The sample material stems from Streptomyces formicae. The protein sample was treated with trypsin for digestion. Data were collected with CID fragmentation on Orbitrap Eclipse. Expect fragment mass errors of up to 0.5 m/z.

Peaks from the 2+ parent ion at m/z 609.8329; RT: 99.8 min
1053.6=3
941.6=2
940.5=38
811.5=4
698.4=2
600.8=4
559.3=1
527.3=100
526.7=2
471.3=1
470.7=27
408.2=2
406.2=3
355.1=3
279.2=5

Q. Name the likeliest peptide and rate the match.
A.
1) [+304.2071]-ETYLELF - confident, 99%

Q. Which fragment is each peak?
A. y2 279.2, a1 406.2, y3 408.2, b5++ 470.7, precursor-H2O++ 600.8, b3 698.4, b4 811.5, b5 940.5, b5 iso1 941.6, b6 1053.6

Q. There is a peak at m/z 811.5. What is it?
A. The peak at m/z 811.5 comes from b4, that is, the first 4 residues (ETYL), charge 1+.

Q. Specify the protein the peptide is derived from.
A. Uncharacterized protein (KY5_5092c, A0A291QE77), residues 108 to 114.

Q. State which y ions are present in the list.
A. y2 and y3.

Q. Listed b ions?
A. b3, b4, b5 and b6.